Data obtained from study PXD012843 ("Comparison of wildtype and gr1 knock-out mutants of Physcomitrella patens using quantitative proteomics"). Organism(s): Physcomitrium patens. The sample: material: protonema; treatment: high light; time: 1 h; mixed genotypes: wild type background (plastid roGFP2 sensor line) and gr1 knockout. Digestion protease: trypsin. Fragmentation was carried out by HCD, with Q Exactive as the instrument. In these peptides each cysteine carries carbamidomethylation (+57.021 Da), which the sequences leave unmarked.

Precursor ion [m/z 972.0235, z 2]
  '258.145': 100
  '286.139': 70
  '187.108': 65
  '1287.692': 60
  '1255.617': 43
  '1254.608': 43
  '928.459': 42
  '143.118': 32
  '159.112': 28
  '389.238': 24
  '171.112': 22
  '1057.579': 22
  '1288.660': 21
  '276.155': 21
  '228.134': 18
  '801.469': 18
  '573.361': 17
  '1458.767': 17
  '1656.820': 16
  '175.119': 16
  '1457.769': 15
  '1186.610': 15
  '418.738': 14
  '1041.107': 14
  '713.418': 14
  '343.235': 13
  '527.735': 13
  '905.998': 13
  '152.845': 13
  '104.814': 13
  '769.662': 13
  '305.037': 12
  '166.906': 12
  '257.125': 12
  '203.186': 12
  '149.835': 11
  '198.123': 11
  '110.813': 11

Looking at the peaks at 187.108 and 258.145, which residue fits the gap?
The gap equals 71.037 and corresponds to alanine (A), which has a residue mass of 71.037.

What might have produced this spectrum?
SVALDGLTEQQIDALLEK
ID confidence: very strong

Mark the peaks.
258.145 is b3 | 286.139 is int(LDG) | 187.108 is b2 | 1287.692 is y11 | 143.118 is int(VA-CO) | 159.112 is a2 | 389.238 is y3 | 171.112 is int(VA) | 1057.579 is y9 | 276.155 is y2 | 801.469 is y7 | 573.361 is y5 | 1458.767 is y13 isotope | 1457.769 is y13 | 1186.610 is y10 | 257.125 is int(QQ)

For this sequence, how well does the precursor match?
By calculation the m/z is 972.0202, which means an error of +3.4 ppm.

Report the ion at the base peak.
Assignment for m/z 258.145: b3, i.e. the first 3 residues (SVA), charge 1+.

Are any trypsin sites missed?
There are none.

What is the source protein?
Ribosomal protein/NADH dehydrogenase domain-containing protein (LOC112272942, A0A2K1IUJ9), residues 71 to 88.